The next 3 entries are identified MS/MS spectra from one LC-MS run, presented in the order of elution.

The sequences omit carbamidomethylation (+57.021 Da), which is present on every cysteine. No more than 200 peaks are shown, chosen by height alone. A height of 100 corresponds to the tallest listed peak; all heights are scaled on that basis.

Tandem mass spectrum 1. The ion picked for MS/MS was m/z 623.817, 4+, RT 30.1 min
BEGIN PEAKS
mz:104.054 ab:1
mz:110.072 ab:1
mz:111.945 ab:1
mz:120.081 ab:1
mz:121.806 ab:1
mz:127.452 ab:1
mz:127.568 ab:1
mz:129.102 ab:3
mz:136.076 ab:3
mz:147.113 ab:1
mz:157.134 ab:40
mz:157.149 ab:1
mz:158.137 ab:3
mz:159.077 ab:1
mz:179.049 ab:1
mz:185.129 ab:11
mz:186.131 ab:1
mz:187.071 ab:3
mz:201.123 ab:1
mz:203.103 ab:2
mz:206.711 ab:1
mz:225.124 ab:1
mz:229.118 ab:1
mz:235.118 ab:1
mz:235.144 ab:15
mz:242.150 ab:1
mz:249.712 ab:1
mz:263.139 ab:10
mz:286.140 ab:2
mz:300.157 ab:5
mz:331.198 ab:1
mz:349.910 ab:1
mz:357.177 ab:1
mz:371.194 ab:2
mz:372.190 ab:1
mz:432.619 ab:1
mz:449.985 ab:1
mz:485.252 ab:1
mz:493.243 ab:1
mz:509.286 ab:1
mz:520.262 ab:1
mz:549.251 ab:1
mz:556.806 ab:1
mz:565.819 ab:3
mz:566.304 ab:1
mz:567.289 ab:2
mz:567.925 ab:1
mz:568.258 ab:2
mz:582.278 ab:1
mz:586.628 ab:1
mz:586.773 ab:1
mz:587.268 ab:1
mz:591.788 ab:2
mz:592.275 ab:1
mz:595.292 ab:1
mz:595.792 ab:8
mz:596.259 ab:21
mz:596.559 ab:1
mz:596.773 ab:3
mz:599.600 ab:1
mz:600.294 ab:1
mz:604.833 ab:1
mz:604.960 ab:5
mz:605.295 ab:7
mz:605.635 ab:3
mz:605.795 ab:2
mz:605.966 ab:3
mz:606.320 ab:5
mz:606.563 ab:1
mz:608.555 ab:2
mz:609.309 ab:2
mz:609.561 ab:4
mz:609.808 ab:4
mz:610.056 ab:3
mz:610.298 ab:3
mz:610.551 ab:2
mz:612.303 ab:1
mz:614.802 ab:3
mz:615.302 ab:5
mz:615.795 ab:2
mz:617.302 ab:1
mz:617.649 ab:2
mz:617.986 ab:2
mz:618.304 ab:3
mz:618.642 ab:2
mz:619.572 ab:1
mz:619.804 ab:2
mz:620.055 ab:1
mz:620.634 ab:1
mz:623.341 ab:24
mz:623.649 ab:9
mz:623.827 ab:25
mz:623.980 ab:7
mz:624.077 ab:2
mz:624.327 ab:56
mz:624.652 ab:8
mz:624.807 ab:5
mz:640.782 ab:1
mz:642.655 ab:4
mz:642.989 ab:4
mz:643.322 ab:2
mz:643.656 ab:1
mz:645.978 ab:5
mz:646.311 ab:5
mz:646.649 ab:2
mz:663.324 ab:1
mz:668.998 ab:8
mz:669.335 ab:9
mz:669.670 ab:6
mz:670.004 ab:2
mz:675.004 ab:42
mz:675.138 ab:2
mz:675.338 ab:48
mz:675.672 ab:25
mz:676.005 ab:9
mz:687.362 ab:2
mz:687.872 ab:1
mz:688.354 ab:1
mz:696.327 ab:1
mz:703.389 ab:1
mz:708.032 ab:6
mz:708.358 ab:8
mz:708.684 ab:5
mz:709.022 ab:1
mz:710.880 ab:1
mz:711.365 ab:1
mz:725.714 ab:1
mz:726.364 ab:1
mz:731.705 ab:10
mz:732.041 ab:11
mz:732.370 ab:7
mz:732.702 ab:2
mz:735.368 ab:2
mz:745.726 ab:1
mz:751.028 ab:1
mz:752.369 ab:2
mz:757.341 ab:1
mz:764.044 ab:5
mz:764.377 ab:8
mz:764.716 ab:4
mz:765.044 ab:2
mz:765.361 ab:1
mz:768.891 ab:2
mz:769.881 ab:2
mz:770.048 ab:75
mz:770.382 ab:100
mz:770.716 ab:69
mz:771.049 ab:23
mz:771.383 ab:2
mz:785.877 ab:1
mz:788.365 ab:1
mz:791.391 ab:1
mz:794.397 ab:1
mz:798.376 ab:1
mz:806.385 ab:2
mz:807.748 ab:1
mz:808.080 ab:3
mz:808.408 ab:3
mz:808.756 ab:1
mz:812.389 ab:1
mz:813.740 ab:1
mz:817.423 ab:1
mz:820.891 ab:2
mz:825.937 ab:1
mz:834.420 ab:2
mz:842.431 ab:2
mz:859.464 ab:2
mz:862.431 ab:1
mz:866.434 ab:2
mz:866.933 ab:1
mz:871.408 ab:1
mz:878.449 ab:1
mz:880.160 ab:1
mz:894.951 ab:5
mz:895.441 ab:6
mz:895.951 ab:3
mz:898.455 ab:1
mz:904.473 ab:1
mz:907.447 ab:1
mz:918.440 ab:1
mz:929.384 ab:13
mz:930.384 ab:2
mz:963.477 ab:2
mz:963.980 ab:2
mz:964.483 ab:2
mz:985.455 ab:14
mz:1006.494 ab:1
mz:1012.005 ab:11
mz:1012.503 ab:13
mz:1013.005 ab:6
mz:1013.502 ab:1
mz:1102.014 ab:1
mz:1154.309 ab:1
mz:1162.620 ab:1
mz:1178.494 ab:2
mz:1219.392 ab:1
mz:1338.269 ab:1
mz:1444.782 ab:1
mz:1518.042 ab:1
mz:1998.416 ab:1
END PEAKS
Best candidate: AIDAVPHGTQEQDIEAASSQRLR, 90%
Calculated mass: 2491.2415 Da
Peak assignments:
y10²⁺: 565.819
y12²⁺: 687.362
y15²⁺: 866.434
y16²⁺: 894.951
y17²⁺: 963.477
y17³⁺: 642.655
y18²⁺: 1012.005
y18³⁺: 675.004
y19³⁺: 708.032
y20³⁺: 731.705
y21³⁺: 770.048
y22³⁺: 807.748
b2: 185.129
b3: 300.157
b4: 371.194
b12-H2O²⁺: 615.302
b12-NH3²⁺: 615.795
a2: 157.134
int. GT: 159.077
int. DA: 187.071
int. ID-CO: 201.123
int. ID: 229.118
int. PH: 235.118
int. DAV: 286.140
int. QDI: 357.177
immonium H: 110.072
a2 iso1: 158.137
b2 iso1: 186.131
y17³⁺ iso1: 642.989
y17³⁺ iso2: 643.322
y17³⁺ iso3: 643.656
y18³⁺ iso1: 675.338
y18³⁺ iso2: 675.672
y18³⁺ iso3: 676.005
y20³⁺ iso1: 732.041
y20³⁺ iso2: 732.370
y20³⁺ iso3: 732.702
y21³⁺ iso1: 770.382
y21³⁺ iso2: 770.716
y21³⁺ iso3: 771.049
y22³⁺ iso1: 808.080
y22³⁺ iso2: 808.408
y15²⁺ iso1: 866.933
y17²⁺ iso1: 963.980
y17²⁺ iso2: 964.483
y18²⁺ iso1: 1012.503
y18²⁺ iso2: 1013.005
y18²⁺ iso3: 1013.502

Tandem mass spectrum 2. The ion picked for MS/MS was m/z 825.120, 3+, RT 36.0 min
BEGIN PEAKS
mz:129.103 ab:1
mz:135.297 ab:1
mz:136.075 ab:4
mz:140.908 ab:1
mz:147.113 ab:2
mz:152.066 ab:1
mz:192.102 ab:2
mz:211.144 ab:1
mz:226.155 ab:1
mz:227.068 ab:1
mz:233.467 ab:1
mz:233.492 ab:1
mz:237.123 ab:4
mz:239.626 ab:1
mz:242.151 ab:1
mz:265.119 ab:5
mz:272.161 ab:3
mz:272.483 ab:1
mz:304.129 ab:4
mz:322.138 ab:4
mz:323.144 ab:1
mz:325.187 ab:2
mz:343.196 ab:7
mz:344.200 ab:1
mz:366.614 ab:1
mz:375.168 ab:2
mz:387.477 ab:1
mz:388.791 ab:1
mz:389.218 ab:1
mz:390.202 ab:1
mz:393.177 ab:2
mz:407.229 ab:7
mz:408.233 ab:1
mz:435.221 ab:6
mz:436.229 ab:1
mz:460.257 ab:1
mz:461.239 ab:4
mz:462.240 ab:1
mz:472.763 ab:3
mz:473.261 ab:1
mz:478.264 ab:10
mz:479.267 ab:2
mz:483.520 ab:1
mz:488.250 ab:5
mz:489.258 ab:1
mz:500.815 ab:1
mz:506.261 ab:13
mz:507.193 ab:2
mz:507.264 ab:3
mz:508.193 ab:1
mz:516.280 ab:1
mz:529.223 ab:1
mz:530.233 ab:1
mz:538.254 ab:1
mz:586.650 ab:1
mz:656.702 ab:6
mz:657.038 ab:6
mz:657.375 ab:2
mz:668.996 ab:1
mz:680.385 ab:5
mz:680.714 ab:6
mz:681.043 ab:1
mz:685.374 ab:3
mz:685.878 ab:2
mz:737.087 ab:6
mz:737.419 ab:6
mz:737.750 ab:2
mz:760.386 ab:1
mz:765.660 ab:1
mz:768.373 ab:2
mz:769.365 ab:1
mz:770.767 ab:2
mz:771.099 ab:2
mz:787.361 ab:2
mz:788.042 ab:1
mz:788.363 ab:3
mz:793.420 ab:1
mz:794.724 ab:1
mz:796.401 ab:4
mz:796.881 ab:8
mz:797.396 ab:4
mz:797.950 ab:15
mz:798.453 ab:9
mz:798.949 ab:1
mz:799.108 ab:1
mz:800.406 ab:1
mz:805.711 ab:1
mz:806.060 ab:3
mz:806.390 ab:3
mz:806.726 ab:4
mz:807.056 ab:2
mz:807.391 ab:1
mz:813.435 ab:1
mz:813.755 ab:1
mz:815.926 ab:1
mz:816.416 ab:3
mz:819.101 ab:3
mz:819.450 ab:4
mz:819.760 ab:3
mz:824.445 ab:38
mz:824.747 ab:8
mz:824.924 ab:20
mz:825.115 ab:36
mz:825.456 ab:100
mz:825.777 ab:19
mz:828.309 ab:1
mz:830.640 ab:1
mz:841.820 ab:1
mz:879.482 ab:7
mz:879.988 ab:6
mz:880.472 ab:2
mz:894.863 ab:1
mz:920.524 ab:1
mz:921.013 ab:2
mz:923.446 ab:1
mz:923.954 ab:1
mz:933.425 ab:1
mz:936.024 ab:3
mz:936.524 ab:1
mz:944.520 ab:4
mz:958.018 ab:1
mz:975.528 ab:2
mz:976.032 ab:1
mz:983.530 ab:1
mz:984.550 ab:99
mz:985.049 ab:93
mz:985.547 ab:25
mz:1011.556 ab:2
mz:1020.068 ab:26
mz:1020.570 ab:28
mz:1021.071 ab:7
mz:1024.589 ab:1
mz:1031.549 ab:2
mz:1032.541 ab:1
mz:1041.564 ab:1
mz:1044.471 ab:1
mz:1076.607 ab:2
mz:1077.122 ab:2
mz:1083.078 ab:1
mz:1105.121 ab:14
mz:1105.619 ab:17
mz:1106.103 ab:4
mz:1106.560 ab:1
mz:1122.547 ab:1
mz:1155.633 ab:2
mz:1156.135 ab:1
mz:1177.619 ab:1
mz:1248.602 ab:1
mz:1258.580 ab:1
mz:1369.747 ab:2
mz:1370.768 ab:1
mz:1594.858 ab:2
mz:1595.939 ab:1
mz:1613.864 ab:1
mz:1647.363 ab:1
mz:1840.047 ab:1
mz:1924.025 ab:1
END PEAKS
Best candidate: YTGLAPLYPKPQISPASGRESLK, 99%
Calculated mass: 2472.3377 Da
Peak assignments:
y1: 147.113
y9: 944.520
y9²⁺: 472.763
y10: 1031.549
y10²⁺: 516.280
y13: 1369.747
y13²⁺: 685.374
y15²⁺: 797.950
y16²⁺: 879.482
y17²⁺: 936.024
y18²⁺: 984.550
y19²⁺: 1020.068
y20²⁺: 1076.607
y21²⁺: 1105.121
y21³⁺: 737.087
y22²⁺: 1155.633
y22³⁺: 770.767
b2: 265.119
b3: 322.138
b4: 435.221
b5: 506.261
y1-H2O: 129.103
y19-NH3²⁺: 1011.556
b3-H2O: 304.129
b5-H2O: 488.250
a2: 237.123
a4: 407.229
a5: 478.264
prec-NH3³⁺: 819.450
prec³⁺: 825.115
int. PL: 211.144
int. PK: 226.155
int. QI: 242.151
int. TGL: 272.161
int. TGLA: 343.196
int. YPK: 389.218
immonium Y: 136.075
b3 iso1: 323.144
int. TGLA iso1: 344.200
a4 iso1: 408.233
y9²⁺ iso1: 473.261
a5 iso1: 479.267
b5 iso1: 507.264
y13²⁺ iso1: 685.878
y21³⁺ iso1: 737.419
y21³⁺ iso2: 737.750
y22³⁺ iso1: 771.099
y15²⁺ iso1: 798.453
y15²⁺ iso2: 798.949
prec³⁺ iso1: 825.456
y16²⁺ iso1: 879.988
y17²⁺ iso1: 936.524
y18²⁺ iso1: 985.049
y18²⁺ iso2: 985.547
y19²⁺ iso1: 1020.570
y19²⁺ iso2: 1021.071
y21²⁺ iso1: 1105.619
y22²⁺ iso1: 1156.135

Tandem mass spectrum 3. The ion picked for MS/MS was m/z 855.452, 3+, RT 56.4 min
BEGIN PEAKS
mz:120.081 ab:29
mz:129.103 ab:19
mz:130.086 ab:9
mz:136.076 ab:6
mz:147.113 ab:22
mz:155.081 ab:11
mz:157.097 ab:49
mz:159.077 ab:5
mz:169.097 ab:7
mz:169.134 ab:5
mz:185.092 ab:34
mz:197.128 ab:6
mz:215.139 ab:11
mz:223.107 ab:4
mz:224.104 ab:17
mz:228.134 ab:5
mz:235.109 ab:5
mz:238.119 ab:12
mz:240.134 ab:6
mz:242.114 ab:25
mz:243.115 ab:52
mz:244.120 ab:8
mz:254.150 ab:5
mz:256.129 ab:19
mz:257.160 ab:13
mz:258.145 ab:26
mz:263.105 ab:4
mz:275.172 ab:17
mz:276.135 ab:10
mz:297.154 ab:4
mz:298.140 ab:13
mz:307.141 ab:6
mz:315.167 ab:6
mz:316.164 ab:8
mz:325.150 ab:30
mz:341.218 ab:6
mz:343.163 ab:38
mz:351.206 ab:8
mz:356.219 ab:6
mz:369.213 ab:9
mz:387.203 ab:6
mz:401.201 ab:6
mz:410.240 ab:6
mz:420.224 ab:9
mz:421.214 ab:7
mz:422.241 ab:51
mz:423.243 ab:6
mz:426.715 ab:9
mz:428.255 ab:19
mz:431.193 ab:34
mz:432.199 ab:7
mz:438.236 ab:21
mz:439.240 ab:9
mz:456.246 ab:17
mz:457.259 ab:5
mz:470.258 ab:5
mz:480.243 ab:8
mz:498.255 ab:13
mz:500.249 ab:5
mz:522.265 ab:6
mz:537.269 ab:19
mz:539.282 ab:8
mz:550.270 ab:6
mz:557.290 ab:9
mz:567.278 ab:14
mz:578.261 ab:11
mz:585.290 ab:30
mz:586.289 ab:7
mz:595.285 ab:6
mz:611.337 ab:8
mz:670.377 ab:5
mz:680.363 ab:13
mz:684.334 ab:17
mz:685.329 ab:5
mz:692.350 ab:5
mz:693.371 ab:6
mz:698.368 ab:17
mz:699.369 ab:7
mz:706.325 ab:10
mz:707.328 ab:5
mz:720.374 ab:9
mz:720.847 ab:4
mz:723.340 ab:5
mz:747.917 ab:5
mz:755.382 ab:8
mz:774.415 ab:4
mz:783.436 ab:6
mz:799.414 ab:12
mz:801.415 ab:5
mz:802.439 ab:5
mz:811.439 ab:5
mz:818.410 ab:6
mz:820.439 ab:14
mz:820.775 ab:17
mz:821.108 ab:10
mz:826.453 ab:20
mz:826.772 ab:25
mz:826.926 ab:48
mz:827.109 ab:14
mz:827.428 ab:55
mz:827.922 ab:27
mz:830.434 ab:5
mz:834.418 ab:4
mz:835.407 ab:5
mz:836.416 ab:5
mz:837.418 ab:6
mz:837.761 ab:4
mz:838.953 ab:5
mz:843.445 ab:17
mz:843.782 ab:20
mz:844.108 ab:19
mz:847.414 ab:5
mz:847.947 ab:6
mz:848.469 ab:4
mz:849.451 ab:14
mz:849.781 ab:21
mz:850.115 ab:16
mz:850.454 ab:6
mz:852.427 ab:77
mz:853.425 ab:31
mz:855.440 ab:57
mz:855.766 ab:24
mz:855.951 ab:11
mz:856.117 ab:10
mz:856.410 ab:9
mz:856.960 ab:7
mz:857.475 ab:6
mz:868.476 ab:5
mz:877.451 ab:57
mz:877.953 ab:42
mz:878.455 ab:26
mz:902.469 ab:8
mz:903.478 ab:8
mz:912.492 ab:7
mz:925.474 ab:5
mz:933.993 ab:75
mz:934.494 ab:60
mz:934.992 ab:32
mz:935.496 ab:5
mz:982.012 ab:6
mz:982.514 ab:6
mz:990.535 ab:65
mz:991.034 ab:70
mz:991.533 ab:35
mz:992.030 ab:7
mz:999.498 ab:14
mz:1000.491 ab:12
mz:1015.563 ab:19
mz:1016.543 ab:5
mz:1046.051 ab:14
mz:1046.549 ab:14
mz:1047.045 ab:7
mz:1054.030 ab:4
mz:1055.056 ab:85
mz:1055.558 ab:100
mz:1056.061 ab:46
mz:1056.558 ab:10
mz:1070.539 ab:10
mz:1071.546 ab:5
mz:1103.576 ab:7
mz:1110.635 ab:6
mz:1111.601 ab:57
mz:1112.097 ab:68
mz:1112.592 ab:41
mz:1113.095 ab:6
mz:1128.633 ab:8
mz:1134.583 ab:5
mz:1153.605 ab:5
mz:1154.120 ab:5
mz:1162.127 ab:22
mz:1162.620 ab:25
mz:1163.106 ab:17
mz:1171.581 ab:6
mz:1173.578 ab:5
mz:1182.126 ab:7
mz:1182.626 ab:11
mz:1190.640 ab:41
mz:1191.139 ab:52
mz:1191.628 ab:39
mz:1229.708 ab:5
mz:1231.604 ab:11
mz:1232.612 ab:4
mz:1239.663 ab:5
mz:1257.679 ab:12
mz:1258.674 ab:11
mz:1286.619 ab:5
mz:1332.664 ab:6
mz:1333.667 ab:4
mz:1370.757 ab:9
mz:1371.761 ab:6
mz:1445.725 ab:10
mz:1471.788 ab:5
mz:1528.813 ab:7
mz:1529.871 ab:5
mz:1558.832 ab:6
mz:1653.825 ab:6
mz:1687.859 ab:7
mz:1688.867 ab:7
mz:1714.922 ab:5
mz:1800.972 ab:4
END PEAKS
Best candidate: SPGTLEILTPLRDTAFPAFDFQK, 99%
Calculated mass: 2563.3322 Da
Peak assignments:
y1: 147.113
y2: 275.172
y3: 422.241
y4: 537.269
y5: 684.334
y6: 755.382
y7: 852.427
y7²⁺: 426.715
y8: 999.498
y8²⁺: 500.249
y9: 1070.539
y10: 1171.581
y11: 1286.619
y14²⁺: 826.926
y15²⁺: 877.451
y16²⁺: 933.993
y17²⁺: 990.535
y18²⁺: 1055.056
y19²⁺: 1111.601
y20²⁺: 1162.127
y21²⁺: 1190.640
b2: 185.092
b3: 242.114
b4: 343.163
b5: 456.246
b6: 585.290
b7: 698.368
b14²⁺: 747.917
b15²⁺: 783.436
y1-H2O: 129.103
y1-NH3: 130.086
y2-H2O: 257.160
y2-NH3: 258.145
y7-H2O: 834.418
y7-NH3: 835.407
y14-NH3²⁺: 818.410
y16-NH3²⁺: 925.474
y17-NH3²⁺: 982.012
y18-H2O²⁺: 1046.051
y20-NH3²⁺: 1153.605
y21-NH3²⁺: 1182.126
b3-H2O: 224.104
b4-H2O: 325.150
b5-H2O: 438.236
b6-H2O: 567.278
b7-H2O: 680.363
a2: 157.097
a4: 315.167
a5: 428.255
a7: 670.377
prec-H2O³⁺: 849.451
int. PG: 155.081
int. GT: 159.077
int. PA: 169.097
int. TL-H2O: 197.128
int. TL: 215.139
int. FD-CO: 235.109
int. PGT-H2O: 238.119
int. PGT: 256.129
int. FD: 263.105
int. FQ: 276.135
int. AFP: 316.164
int. LEI: 356.219
int. PGTL: 369.213
int. AFPA: 387.203
int. GTLE: 401.201
int. PAFD: 431.193
int. PGTLE: 498.255
int. PAFDF: 578.261
int. PGTLEI: 611.337
int. PAFDFQ: 706.325
immonium F: 120.081
y3 iso1: 423.243
int. PAFD iso1: 432.199
b5-H2O iso1: 439.240
b6 iso1: 586.289
b7 iso1: 699.369
int. PAFDFQ iso1: 707.328
y14²⁺ iso1: 827.428
y7-NH3 iso1: 836.416
prec-H2O³⁺ iso1: 849.781
prec-H2O³⁺ iso2: 850.115
prec-H2O³⁺ iso3: 850.454
y7 iso1: 853.425
y15²⁺ iso1: 877.953
y15²⁺ iso2: 878.455
y16²⁺ iso1: 934.494
y16²⁺ iso2: 934.992
y16²⁺ iso3: 935.496
y17-NH3²⁺ iso1: 982.514
y17²⁺ iso1: 991.034
y17²⁺ iso2: 991.533
y17²⁺ iso3: 992.030
y18-H2O²⁺ iso1: 1046.549
y18-H2O²⁺ iso2: 1047.045
y18²⁺ iso1: 1055.558
y18²⁺ iso2: 1056.061
y18²⁺ iso3: 1056.558
y9 iso1: 1071.546
y19²⁺ iso1: 1112.097
y19²⁺ iso2: 1112.592
y19²⁺ iso3: 1113.095
y20²⁺ iso1: 1162.620
y21-NH3²⁺ iso1: 1182.626
y21²⁺ iso1: 1191.139

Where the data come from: How were the ions fragmented? By HCD. Origin: chemical peptide synthesis.